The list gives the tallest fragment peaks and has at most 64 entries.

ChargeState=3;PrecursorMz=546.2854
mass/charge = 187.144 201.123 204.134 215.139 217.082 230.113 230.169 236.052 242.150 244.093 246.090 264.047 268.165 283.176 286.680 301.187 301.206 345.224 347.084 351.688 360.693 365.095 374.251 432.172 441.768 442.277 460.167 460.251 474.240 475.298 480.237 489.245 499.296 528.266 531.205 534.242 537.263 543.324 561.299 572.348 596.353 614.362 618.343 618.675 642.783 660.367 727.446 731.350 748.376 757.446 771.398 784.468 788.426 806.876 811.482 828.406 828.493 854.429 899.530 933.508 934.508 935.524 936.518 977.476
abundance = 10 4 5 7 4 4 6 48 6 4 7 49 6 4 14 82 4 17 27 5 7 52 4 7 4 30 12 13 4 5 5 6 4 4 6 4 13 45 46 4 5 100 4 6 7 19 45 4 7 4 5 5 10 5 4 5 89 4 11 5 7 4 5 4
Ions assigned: 561.299 (y5), 660.367 (y6), 345.224 (y3), 460.251 (y4), 788.426 (y7), 748.376 (b7), 489.245 (b9^2+), 771.398 (y7-NH3), 480.237 (b9-H2O^2+), 731.350 (b7-NH3), 977.476 (b9), 534.242 (b5)
Peptide call: GPNQHTITQVTDAVR
Estimated confidence: 0.90
Alternatives: none found
Formula: C68H113N23O24
Precursor error: +0.9 ppm
Share of listed intensity explained: 15%
Cleavages seen: 7 of 14
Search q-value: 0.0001
Residues whose order the peaks leave open: G1-H5, T6-I7, A13-R15

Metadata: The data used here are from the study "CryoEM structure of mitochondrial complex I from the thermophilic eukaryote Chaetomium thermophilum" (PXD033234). Material from Thermochaetoides thermophila was analysed. Peptides were produced with trypsin as the protease. Data were collected with HCD fragmentation on Orbitrap Fusion Lumos.